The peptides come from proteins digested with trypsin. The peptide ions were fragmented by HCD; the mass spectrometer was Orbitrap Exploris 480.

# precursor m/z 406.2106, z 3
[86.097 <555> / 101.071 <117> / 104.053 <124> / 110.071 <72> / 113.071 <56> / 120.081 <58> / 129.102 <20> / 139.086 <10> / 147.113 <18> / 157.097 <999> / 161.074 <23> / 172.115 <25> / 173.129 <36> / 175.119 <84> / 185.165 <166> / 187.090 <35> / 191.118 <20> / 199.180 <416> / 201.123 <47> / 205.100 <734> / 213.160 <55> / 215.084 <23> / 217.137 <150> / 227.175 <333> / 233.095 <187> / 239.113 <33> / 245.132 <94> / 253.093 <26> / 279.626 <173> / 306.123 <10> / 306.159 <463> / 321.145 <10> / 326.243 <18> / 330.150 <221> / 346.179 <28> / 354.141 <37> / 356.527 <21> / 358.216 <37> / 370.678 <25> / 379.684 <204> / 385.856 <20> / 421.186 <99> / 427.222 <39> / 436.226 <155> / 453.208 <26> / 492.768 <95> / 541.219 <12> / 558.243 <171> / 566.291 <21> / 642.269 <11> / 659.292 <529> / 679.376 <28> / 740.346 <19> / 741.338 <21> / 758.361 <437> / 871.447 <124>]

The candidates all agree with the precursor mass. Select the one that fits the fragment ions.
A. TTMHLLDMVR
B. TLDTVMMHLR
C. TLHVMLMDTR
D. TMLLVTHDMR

D, TMLLVTHDMR. How many b and y ions match? 1 for A, 1 for B, 1 for C and 14 for D.

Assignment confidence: 85%
Other candidates: TMILVTHDMR (confidence 15%)
Identified fragments (first sequence): 86.10 imm(L/I), 104.05 imm(M), 110.07 imm(H), 173.13 internal VT-CO, 175.12 y(1)+, 185.17 internal LV-CO, 199.18 internal LL-CO, 201.12 internal VT, 205.10 a(2)+, 213.16 internal LV, 215.08 b(2)-H2O+, 217.14 internal ML-CO, 227.18 internal LL, 233.10 b(2)+, 239.11 internal TH, 245.13 internal ML, 253.09 internal HD, 279.63 y(4)++, 306.16 y(2)+, 321.15 y(5)-H2O++, 326.24 internal LLV, 330.15 y(5)++, 346.18 b(3)+, 354.14 internal THD, 358.22 internal MLL, 370.68 y(6)-H2O++, 379.68 y(6)++, 421.19 y(3)+, 427.22 y(7)-H2O++, 436.23 y(7)++, 453.21 internal VTHD, 492.77 y(8)++, 541.22 y(4)-NH3+, 558.24 y(4)+, 642.27 y(5)-NH3+, 659.29 y(5)+, 740.35 y(6)-H2O+, 741.34 y(6)-NH3+, 758.36 y(6)+, 871.45 y(7)+